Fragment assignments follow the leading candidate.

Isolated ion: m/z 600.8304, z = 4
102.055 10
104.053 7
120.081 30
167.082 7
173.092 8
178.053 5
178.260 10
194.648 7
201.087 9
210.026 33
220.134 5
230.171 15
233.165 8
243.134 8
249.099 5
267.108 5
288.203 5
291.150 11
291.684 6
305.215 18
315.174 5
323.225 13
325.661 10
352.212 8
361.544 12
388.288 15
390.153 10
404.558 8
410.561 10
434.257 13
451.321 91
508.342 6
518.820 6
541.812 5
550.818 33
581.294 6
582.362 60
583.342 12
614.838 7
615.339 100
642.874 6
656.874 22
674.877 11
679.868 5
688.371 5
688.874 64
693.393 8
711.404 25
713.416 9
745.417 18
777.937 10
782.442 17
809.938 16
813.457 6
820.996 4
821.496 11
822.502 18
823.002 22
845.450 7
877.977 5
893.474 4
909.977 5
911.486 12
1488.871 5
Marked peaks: {"y1": 451.32, "y2": 582.36, "y2++": 291.68, "y3": 711.40, "y4": 782.44, "y5": 911.49, "b1": 434.26, "b2": 581.29, "b4++": 550.82, "b5++": 615.34, "b6++": 688.87, "b7++": 745.42, "b8++": 809.94, "b9++": 845.45, "b10++": 909.98, "y3-H2O": 693.39, "y5-H2O": 893.47, "b4-H2O++": 541.81, "b6-H2O++": 679.87, "internal-EA-CO": 173.09, "internal-EA": 201.09, "internal-IE": 243.13, "internal-K[+304.2071]EFI": 822.50, "imm. E": 102.06, "imm. M": 104.05, "imm. F": 120.08, "whole tag": 305.22}
Proposed sequence: [+304.2071]-EM[+15.9949]SK[+304.2071]EFIEAEMK[+304.2071]
Certainty: firm, 99%
Molecular formula: C87[13C]21H177N17[15N]6O32S2
Theoretical neutral mass: 2399.2898 Da
Cleavages seen: 10 of 11
Source protein: NAD(P) transhydrogenase, mitochondrial (Nnt, Q61941)
Location: 291-302
Neutral mass: 2399.292 Da

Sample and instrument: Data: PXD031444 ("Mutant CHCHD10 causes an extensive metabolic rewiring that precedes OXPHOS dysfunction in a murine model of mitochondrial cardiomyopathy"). The sample originates from Mus musculus. Sample conditions: material: heart. Enzyme used for proteolysis: trypsin. Tandem mass spectra were obtained on Orbitrap Fusion Lumos by means of HCD fragmentation.